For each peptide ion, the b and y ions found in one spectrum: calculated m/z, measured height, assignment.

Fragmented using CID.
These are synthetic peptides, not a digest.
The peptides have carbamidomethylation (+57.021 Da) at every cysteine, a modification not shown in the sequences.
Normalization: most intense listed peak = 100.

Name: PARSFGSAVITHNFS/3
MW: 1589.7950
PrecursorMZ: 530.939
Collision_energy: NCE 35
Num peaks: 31
253.118 3 y(2)
308.664 2 b(6)^2+
325.198 2 b(3)
352.180 6 b(7)^2+
359.680 10 y(6)^2+
367.161 1 y(3)
387.698 46 b(8)^2+
409.214 9 y(7)^2+
412.230 1 b(4)
437.233 47 b(9)^2+
444.732 4 y(8)^2+
488.248 14 y(9)^2+
493.775 27 b(10)^2+
504.220 21 y(4)
516.759 4 y(10)^2+
544.298 6 b(11)^2+
559.299 2 b(5)
590.293 1 y(11)^2+
605.268 35 y(5)
612.828 4 b(12)^2+
616.320 5 b(6)
669.849 46 b(13)^2+
703.352 14 b(7)
711.860 1 y(13)^2+
718.352 53 y(6)
743.383 100 b(14)^2+
747.378 7 y(14)^2+
774.389 31 b(8)
817.420 14 y(7)
873.458 15 b(9)
888.457 2 y(8)

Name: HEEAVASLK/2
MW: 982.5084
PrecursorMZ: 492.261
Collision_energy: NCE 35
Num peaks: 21
147.113 9 y(1)
260.197 6 y(2)
267.109 43 b(2)
283.632 2 b(5)^2+
294.689 2 y(6)^2+
347.229 9 y(3)
359.211 2 y(7)^2+
362.667 6 b(7)^2+
396.151 9 b(3)
418.266 15 y(4)
419.209 6 b(8)^2+
423.732 4 y(8)^2+
467.188 11 b(4)
517.334 9 y(5)
566.257 15 b(5)
588.372 28 y(6)
637.294 22 b(6)
717.414 100 y(7)
724.326 26 b(7)
837.410 28 b(8)
846.457 98 y(8)

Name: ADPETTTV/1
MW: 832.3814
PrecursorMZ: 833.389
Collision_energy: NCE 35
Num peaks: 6
413.167 2 b(4)
421.229 4 y(4)
514.214 14 b(5)
615.262 55 b(6)
647.325 73 y(6)
716.310 100 b(7)

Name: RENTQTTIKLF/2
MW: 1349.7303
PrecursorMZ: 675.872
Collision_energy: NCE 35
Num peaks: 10
279.170 3 y(2)
407.265 13 y(3)
520.349 2 y(4)
536.791 1 b(9)^2+
593.333 100 b(10)^2+
629.300 5 b(5)
730.348 4 b(6)
831.396 12 b(7)
944.480 57 b(8)
1072.575 18 b(9)

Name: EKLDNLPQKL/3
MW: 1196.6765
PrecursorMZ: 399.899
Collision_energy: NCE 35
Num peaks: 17
129.576 2 b(2)^2+
132.102 3 y(1)
243.158 30 y(4)^2+
260.197 2 y(2)
299.700 2 y(5)^2+
300.653 1 b(5)^2+
356.721 2 y(6)^2+
357.195 22 b(6)^2+
371.229 2 b(3)
388.255 20 y(3)
485.308 100 y(4)
486.256 21 b(4)
533.798 9 b(9)^2+
534.824 2 y(9)^2+
598.392 1 y(5)
600.299 4 b(5)
713.383 3 b(6)

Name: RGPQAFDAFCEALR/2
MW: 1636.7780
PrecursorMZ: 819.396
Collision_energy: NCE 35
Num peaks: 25
359.240 10 y(3)
439.241 1 b(4)
488.283 2 y(4)
495.743 1 b(9)^2+
510.278 3 b(5)
575.759 6 b(10)^2+
640.280 4 b(11)^2+
648.313 2 y(5)
657.347 5 b(6)
675.798 4 b(12)^2+
712.835 3 y(12)^2+
772.374 90 b(7)
795.382 4 y(6)
843.411 6 b(8)
866.419 100 y(7)
981.446 6 y(8)
990.479 10 b(9)
1128.514 5 y(9)
1150.510 4 b(10)
1199.551 4 y(10)
1279.552 13 b(11)
1350.590 8 b(12)
1424.663 5 y(12)
1463.674 10 b(13)
1481.684 9 y(13)

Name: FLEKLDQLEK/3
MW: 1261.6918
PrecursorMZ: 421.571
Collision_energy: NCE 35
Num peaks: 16
147.113 3 y(1)
261.160 22 b(2)
276.155 2 y(2)
373.708 6 b(6)^2+
389.239 5 y(3)
390.202 3 b(3)
437.256 6 y(7)^2+
437.737 4 b(7)^2+
501.777 100 y(8)^2+
517.298 6 y(4)
518.297 3 b(4)
558.800 78 b(9)^2+
632.325 5 y(5)
745.409 4 y(6)
746.408 3 b(6)
874.467 1 b(7)

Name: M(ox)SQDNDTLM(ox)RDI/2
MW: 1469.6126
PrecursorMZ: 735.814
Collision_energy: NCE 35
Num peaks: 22
235.075 6 b(2)
247.129 3 y(2)
363.133 14 b(3)
403.230 49 y(3)
478.160 17 b(4)
550.265 70 y(4)
592.203 14 b(5)
612.753 28 b(10)^2+
618.780 20 y(10)^2+
662.296 9 y(11)^2+
663.349 41 y(5)
670.266 100 b(11)^2+
707.230 23 b(6)
764.397 42 y(6)
808.278 9 b(7)
879.424 30 y(7)
921.362 13 b(8)
993.467 33 y(8)
1068.397 12 b(9)
1108.494 39 y(9)
1236.552 12 y(10)
1323.584 3 y(11)

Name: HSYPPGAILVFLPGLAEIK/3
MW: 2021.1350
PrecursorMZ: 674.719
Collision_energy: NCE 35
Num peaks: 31
260.197 2 y(2)
355.666 2 b(7)^2+
364.221 2 y(7)^2+
389.239 3 y(3)
412.208 12 b(8)^2+
460.277 3 y(4)
468.751 36 b(9)^2+
518.285 28 b(10)^2+
543.832 4 y(10)^2+
573.361 1 y(5)
591.819 30 b(11)^2+
600.374 5 y(11)^2+
630.382 2 y(6)
639.289 13 b(6)
648.361 100 b(12)^2+
656.916 1 y(12)^2+
696.887 2 b(13)^2+
710.326 5 b(7)
725.398 1 b(14)^2+
727.435 66 y(7)
781.940 6 b(15)^2+
817.459 9 b(16)^2+
823.410 13 b(8)
840.519 17 y(8)
881.980 9 b(17)^2+
936.494 7 b(9)
938.522 9 b(18)^2+
987.587 29 y(9)
1035.562 2 b(10)
1086.656 6 y(10)
1182.631 2 b(11)

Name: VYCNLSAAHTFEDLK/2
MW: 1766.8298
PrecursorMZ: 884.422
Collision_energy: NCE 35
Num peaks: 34
260.197 8 y(2)
263.139 2 b(2)
375.224 6 y(3)
423.170 6 b(3)
504.266 11 y(4)
516.261 3 y(9)^2+
537.213 5 b(4)
559.258 3 b(10)^2+
616.320 8 y(11)^2+
632.793 6 b(11)^2+
650.297 14 b(5)
651.335 20 y(5)
673.341 6 y(12)^2+
697.314 1 b(12)^2+
737.329 12 b(6)
752.383 25 y(6)
753.356 60 y(13)^2+
754.827 12 b(13)^2+
808.366 7 b(7)
811.369 8 b(14)^2+
834.888 20 y(14)^2+
889.441 8 y(7)
960.479 46 y(8)
1016.462 19 b(9)
1031.516 44 y(9)
1117.510 12 b(10)
1118.548 100 y(10)
1231.632 16 y(11)
1264.578 8 b(11)
1345.675 22 y(12)
1393.620 12 b(12)
1505.705 11 y(13)
1508.647 63 b(13)
1621.732 22 b(14)

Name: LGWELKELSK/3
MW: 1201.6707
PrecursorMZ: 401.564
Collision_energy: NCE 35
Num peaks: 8
171.113 3 b(2)
359.229 12 y(6)^2+
423.750 1 y(7)^2+
476.271 2 y(4)
486.235 3 b(4)
516.790 22 y(8)^2+
545.301 100 y(9)^2+
717.451 1 y(6)

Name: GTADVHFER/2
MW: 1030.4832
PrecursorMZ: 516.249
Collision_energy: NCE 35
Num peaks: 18
159.076 3 b(2)
175.119 9 y(1)
294.648 12 y(4)^2+
304.162 13 y(2)
344.182 23 y(5)^2+
345.140 14 b(4)
401.696 26 y(6)^2+
437.214 60 y(7)^2+
444.209 14 b(5)
451.230 54 y(3)
487.738 12 y(8)^2+
581.268 23 b(6)
588.289 100 y(4)
687.357 36 y(5)
728.336 9 b(7)
802.384 24 y(6)
857.379 9 b(8)
873.421 16 y(7)

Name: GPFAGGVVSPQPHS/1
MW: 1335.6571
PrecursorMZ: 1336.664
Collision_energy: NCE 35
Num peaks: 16
565.273 33 y(5)
586.298 3 b(7)
652.305 27 y(6)
685.367 7 b(8)
751.373 14 y(7)
772.399 11 b(9)
850.442 4 y(8)
869.452 4 b(10)
907.463 9 y(9)
964.485 19 y(10)
997.510 40 b(11)
1035.522 27 y(11)
1094.563 3 b(12)
1182.590 21 y(12)
1231.622 100 b(13)
1279.643 4 y(13)

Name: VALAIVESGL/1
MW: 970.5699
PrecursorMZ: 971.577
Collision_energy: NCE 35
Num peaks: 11
284.197 1 b(3)
355.234 10 b(4)
468.318 30 b(5)
504.266 9 y(5)
567.386 43 b(6)
617.350 7 y(6)
688.388 6 y(7)
696.429 59 b(7)
783.461 43 b(8)
801.472 10 y(8)
840.483 100 b(9)